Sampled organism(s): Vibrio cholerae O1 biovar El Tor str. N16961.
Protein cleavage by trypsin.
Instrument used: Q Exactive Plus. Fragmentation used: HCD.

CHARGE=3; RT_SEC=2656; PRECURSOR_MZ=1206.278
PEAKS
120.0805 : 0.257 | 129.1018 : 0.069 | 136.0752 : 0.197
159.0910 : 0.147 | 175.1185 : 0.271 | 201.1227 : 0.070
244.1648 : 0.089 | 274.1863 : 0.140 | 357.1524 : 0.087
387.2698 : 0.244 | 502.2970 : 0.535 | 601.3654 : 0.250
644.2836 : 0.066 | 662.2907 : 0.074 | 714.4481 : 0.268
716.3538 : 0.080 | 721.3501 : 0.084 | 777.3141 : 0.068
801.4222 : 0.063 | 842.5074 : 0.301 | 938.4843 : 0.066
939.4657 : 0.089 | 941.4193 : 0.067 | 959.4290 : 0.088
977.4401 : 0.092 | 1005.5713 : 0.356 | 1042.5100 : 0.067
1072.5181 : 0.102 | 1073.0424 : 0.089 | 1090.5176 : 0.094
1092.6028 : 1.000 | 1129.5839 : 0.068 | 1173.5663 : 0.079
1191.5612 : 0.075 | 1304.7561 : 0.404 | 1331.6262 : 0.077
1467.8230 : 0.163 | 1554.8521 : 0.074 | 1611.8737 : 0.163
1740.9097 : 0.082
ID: WTSMGVDSLLTGTITQNAEGSYVISYQLVDIVR 0.99
Formula: C160H254N40O53S
Theoretical neutral mass: 3615.8131 Da
Bond coverage: 19 of 32
Organism: Vibrio cholerae
Measured neutral mass: 3615.812 Da
Stretches of unproven order: W1-V6, S8-L9, G12-A18, V23-I24
Labelled peaks: imm. Y (136.0752); imm. W (159.0910); y1+ (175.1185); internal-SL (201.1227); y2+ (274.1863); b3-H2O+ (357.1524); y3+ (387.2698); y4+ (502.2970); y5+ (601.3654); b6-H2O+ (644.2836); b6+ (662.2907); y6+ (714.4481); b7+ (777.3141); y7+ (842.5074); b9-H2O+ (959.4290); b9+ (977.4401); y8+ (1005.5713); b10-H2O+ (1072.5181); b10+ (1090.5176); y9+ (1092.6028); b11-H2O+ (1173.5663); b11+ (1191.5612); y11+ (1304.7561); b13-H2O+ (1331.6262); y12+ (1467.8230); y13+ (1554.8521); y14+ (1611.8737); y15+ (1740.9097)